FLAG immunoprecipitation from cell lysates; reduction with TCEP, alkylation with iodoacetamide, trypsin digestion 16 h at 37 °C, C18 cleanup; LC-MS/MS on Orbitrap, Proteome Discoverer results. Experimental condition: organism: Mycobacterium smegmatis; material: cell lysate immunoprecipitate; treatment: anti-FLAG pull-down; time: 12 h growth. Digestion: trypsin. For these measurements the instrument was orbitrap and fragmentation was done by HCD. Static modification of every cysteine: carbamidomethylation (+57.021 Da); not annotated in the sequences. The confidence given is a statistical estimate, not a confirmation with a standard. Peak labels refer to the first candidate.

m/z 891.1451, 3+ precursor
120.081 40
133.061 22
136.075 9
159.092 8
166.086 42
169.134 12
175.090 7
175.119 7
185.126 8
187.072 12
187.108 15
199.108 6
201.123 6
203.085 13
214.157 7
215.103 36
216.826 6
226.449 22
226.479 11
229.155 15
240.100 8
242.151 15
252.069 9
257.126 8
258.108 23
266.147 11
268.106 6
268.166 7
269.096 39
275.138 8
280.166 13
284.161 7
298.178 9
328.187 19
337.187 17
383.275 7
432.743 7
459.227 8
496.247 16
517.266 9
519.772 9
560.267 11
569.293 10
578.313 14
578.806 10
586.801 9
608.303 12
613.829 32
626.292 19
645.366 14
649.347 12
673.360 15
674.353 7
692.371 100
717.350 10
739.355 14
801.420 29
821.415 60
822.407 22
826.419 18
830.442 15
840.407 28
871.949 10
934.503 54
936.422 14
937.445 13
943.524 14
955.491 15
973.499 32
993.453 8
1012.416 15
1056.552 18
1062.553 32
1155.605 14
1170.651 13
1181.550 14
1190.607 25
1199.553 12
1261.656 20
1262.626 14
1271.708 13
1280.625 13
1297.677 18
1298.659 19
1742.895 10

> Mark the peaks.
120.081 (immonium F), 175.119 (y1), 214.157 (a3), 242.151 (b3), 266.147 (int(PVS-H2O)), 284.161 (int(PVS)), 496.247 (y4), 586.801 (y10-H2O 2+), 645.366 (a7), 673.360 (b7), 674.353 (y6-H2O), 692.371 (y6), 801.420 (b8), 821.415 (y7), 934.503 (y8), 1056.552 (b11), 1062.553 (y9), 1155.605 (b12), 1190.607 (y10), 1261.656 (y11), 1297.677 (b14)

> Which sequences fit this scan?
- AGIFQGVQPSAVAALAQQLEPVSFSR (confidence 0.99)

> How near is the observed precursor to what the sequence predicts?
The error is +0.2 ppm, given a calculated m/z of 891.1449.

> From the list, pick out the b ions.
b3, b7, b8, b11, b12 and b14.

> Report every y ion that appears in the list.
y1, y4, y6, y7, y8, y9, y10 and y11.

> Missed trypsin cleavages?
None present.